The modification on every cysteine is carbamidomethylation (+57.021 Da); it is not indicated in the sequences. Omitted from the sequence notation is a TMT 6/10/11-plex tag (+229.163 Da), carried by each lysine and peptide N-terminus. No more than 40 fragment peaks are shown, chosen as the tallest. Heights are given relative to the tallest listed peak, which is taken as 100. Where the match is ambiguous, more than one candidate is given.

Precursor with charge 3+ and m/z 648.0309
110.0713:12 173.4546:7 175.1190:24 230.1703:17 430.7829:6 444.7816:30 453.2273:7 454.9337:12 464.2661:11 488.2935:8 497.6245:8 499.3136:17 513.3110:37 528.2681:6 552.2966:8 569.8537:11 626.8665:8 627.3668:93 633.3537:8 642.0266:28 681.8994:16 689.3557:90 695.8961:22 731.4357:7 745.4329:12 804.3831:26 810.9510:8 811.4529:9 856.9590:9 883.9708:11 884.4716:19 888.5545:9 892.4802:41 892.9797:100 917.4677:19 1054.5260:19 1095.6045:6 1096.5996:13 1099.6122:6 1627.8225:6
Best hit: TKAEHLDHVMFR - firm, 99%
Formula: C81[13C]8H142N22[15N]2O22S | Taxon: Homo sapiens | Order not shown by the fragments: T1-E4
Assignments: 175.1190 y1; 453.2273 y3; 552.2966 y4; 689.3557 y5; 804.3831 y6; 917.4677 y7; 1054.5260 y8; 888.5545 b4; 444.7816 b4^2; 513.3110 b5^2; 569.8537 b6^2; 627.3668 b7^2; 695.8961 b8^2; 745.4329 b9^2; 810.9510 b10^2; 642.0266 precursor-H2O^3; 110.0713 imm. H; 230.1703 whole tag; 811.4529 b10^2 M+1

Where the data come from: This one is from Homo sapiens. Conditions of this sample: material: sperm from semen; clinical group: normal. Protease used: trypsin. Fragment spectra were generated by HCD and measured on Orbitrap Fusion.